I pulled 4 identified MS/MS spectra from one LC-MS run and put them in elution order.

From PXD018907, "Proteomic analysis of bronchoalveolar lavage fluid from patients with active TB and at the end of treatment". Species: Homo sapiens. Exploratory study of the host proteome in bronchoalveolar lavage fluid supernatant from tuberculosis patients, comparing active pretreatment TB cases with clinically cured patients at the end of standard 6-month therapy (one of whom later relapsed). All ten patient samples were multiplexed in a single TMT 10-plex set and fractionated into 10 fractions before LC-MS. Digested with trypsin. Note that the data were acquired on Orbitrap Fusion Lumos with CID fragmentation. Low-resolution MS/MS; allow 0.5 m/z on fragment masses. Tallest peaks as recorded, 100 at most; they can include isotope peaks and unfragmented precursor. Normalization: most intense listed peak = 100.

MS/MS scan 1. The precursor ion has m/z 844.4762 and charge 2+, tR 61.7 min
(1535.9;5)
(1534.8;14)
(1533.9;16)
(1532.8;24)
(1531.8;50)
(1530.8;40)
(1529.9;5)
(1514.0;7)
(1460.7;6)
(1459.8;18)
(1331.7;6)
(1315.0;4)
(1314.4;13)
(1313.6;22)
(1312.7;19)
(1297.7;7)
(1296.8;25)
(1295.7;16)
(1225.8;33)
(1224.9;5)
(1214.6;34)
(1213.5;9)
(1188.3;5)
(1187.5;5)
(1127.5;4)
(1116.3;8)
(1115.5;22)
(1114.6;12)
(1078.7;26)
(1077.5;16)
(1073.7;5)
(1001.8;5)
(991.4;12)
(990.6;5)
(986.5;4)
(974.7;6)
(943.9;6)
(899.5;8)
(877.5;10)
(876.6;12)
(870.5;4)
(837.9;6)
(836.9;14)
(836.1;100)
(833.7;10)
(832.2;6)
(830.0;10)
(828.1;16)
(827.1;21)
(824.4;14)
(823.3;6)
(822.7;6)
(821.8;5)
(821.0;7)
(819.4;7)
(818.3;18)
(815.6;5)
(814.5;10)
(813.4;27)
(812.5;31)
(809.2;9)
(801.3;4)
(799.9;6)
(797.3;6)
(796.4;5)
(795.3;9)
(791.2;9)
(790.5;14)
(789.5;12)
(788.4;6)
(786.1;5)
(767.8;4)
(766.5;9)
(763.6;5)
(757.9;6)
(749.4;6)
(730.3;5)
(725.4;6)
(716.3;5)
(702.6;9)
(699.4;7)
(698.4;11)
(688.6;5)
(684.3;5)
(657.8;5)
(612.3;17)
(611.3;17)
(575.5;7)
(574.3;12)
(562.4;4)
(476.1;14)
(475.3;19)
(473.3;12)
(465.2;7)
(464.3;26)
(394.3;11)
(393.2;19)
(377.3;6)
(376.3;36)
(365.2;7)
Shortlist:
- (+229.16)-YAFSNSSQVVK(+229.16) 99%
Marked peaks: 365.2: a(1)+; 376.3: y(1)+; 377.3: y(1)+ isotope; 393.2: b(1)+; 464.3: b(2)+; 465.2: b(2)+ isotope; 475.3: y(2)+; 574.3: y(3)+; 611.3: b(3)+; 698.4: b(4)+; 702.6: y(4)+; 789.5: y(5)+; 812.5: b(5)+; 876.6: y(6)+; 899.5: b(6)+; 986.5: b(7)+; 990.6: y(7)+; 1077.5: y(8)+; 1114.6: b(8)+; 1213.5: b(9)+; 1295.7: y(10)+; 1312.7: b(10)+

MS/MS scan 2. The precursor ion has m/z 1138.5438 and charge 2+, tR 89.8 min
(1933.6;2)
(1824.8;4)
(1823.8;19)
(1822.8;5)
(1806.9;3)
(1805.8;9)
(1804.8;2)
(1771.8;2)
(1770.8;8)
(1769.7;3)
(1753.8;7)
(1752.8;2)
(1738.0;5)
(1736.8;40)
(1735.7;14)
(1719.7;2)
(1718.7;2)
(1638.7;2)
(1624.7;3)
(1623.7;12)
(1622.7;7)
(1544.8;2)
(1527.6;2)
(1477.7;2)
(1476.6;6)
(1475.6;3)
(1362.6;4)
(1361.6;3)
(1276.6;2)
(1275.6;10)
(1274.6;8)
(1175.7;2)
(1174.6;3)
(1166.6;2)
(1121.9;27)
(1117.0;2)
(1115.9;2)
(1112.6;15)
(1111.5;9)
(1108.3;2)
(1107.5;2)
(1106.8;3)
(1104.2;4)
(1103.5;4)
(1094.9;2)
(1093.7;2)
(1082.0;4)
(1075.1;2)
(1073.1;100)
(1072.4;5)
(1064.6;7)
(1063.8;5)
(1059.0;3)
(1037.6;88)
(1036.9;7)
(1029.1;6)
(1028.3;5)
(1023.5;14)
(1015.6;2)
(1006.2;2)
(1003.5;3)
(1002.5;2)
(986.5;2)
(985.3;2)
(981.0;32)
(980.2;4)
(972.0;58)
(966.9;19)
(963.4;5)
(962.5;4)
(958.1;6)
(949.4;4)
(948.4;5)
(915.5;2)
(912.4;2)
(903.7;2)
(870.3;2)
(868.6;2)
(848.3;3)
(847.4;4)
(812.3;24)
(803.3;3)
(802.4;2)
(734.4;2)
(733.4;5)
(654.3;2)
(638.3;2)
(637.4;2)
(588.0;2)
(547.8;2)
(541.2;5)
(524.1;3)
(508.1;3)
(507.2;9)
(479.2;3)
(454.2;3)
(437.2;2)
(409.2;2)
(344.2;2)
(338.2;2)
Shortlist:
- (+229.16)-NYPENTYYSNFISHLAN 99%
Marked peaks: 344.2: b(1)+; 437.2: y(4)-NH3+; 454.2: y(4)+; 479.2: a(2)+; 507.2: b(2)+; 508.1: b(2)+ isotope; 524.1: y(5)-NH3+; 541.2: y(5)+; 654.3: y(6)+; 733.4: b(4)+; 734.4: b(4)+ isotope; 847.4: b(5)+; 848.3: b(5)+ isotope; 948.4: b(6)+; 966.9: y(16)++; 981.0: b(14)++; 985.3: y(9)-NH3+; 986.5: y(9)-NH3+ isotope; 1002.5: y(9)+; 1111.5: b(7)+; 1274.6: b(8)+; 1361.6: b(9)+; 1475.6: b(10)+; 1622.7: b(11)+; 1718.7: b(12)-NH3+; 1719.7: b(12)-NH3+ isotope; 1735.7: b(12)+; 1752.8: y(15)-NH3+; 1769.7: y(15)+; 1804.8: b(13)-H2O+; 1805.8: b(13)-NH3+; 1806.9: b(13)-NH3+ isotope; 1822.8: b(13)+

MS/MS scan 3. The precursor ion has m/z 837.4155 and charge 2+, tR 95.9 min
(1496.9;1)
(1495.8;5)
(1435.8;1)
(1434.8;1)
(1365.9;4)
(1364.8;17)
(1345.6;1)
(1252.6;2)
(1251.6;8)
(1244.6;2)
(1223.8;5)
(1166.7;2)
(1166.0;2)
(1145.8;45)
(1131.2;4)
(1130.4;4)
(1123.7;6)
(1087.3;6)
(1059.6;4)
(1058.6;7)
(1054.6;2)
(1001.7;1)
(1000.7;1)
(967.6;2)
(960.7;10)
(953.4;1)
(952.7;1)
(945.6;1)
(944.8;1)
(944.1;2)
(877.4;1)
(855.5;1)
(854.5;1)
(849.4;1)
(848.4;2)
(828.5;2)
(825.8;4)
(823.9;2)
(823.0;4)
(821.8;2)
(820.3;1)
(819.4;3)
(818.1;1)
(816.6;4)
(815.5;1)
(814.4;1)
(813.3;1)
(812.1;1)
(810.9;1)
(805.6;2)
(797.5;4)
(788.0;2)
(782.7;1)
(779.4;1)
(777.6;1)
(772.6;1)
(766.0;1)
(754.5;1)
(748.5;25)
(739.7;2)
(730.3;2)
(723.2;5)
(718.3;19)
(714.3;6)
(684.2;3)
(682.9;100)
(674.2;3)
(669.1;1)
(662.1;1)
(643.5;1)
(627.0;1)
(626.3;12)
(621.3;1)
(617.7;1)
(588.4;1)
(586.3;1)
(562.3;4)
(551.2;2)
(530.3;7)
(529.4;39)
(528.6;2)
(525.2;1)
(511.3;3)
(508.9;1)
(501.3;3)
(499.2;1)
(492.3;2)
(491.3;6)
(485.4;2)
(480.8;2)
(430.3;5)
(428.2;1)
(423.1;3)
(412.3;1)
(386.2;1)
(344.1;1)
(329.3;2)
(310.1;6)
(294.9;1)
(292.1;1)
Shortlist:
- (+229.16)-VTVPGNYYQLMC(+57.02) 99%
Marked peaks: 310.1: y(2)+; 423.1: y(3)+; 430.3: b(2)+; 501.3: a(3)+; 511.3: b(3)-H2O+; 529.4: b(3)+; 530.3: b(3)+ isotope; 551.2: y(4)+; 626.3: b(4)+; 714.3: y(5)+; 797.5: b(6)+; 828.5: p-H2O++; 960.7: b(7)+; 1123.7: b(8)+; 1223.8: a(9)+; 1251.6: b(9)+; 1252.6: b(9)+ isotope; 1364.8: b(10)+; 1365.9: b(10)+ isotope; 1495.8: b(11)+; 1496.9: b(11)+ isotope

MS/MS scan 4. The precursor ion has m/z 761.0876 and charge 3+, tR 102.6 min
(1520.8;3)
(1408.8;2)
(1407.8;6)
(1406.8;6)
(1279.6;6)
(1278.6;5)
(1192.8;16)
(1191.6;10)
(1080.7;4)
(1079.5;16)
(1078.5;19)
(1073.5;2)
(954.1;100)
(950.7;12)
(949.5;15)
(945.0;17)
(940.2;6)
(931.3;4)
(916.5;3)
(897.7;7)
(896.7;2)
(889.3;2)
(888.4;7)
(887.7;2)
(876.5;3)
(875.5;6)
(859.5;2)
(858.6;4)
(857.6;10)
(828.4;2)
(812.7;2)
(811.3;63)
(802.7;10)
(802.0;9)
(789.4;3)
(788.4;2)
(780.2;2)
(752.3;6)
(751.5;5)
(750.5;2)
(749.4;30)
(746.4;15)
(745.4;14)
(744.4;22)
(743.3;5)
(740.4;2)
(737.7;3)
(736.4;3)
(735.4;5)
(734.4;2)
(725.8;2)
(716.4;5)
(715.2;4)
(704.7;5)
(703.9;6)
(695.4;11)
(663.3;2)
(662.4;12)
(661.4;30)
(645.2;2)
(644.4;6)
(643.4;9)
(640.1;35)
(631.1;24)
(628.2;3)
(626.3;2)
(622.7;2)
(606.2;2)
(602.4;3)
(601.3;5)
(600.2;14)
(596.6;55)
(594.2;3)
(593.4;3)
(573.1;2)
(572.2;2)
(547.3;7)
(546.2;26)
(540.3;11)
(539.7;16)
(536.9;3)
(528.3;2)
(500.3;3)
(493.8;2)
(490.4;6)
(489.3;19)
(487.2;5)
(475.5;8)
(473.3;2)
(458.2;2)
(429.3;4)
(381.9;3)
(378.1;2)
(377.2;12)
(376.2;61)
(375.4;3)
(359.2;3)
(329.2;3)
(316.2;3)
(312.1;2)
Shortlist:
- (+229.16)-EQLYWELSQLTN(+0.98)GIK(+229.16) 95%
Marked peaks: 376.2: y(1)+; 377.2: y(1)+ isotope; 475.5: b(5)++; 487.2: b(2)+; 489.3: y(2)+; 490.4: y(2)+ isotope; 528.3: y(3)-H2O+; 539.7: b(6)++; 546.2: y(3)+ or y(8)++; 596.6: b(7)++; 600.2: b(3)+; 601.3: b(3)+ isotope; 631.1: b(8)-H2O++; 640.1: b(8)++; 643.4: y(4)-H2O+; 661.4: y(4)+; 662.4: y(4)+ isotope; 695.4: b(9)-H2O++ or b(9)-NH3++; 703.9: b(9)++; 735.4: a(4)+; 744.4: y(5)-H2O+; 746.4: b(4)-NH3+; 802.0: b(11)-H2O++; 811.3: b(11)++; 857.6: y(6)-H2O+; 858.6: y(6)-H2O+ isotope; 875.5: y(6)+; 876.5: y(6)+ isotope; 945.0: b(14)-H2O++ or b(14)-NH3++; 949.5: b(5)+; 1078.5: b(6)+; 1079.5: b(6)+ isotope; 1191.6: b(7)+; 1278.6: b(8)+; 1406.8: b(9)+